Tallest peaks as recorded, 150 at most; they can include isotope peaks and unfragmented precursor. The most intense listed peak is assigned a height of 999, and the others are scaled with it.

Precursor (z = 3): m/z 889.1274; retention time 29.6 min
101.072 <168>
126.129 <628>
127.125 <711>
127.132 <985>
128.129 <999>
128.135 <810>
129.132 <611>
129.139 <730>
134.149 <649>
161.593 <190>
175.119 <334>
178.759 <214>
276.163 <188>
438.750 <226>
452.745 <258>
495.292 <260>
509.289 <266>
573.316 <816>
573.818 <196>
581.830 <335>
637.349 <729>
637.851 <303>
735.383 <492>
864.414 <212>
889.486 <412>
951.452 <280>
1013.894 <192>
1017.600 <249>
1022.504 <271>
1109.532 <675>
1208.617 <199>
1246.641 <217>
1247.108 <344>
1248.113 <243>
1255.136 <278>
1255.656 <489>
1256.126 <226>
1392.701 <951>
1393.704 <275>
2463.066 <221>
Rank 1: [TMTpro]-REEGQLQQPSVSASEGTGLMTR
Probability correct: 0.99
Error: +5.3 ppm
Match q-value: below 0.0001
Protein match: HECT-type E3 ubiquitin transferase (Herc1, E9PZP8)
Residues: 1467-1488
Taxon: Mus musculus
Precursor neutral mass: 2664.360 Da
Ion assignments:
128.13  tag reporter
127.13  tag reporter
1392.70  y14
573.32  b7 2+
128.14  tag reporter
129.14  tag reporter
637.35  b8 2+
127.13  tag reporter
1109.53  y11
134.15  tag reporter
126.13  tag reporter
129.13  tag reporter
735.38  y7
1255.66  b8-H2O
175.12  y1
637.85  b8 2+ iso1
951.45  y9
1393.70  y14 iso1
1022.50  y10
509.29  b6 2+
452.75  b5 2+
864.41  y8
1208.62  y12
573.82  b7 2+ iso1
276.16  y2
101.07  Q immonium

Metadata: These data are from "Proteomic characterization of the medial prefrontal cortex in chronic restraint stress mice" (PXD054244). Organism of origin: Mus musculus. Conditions of this sample: material: medial prefrontal cortex. Digest: trypsin. The instrument used was Orbitrap Fusion Lumos.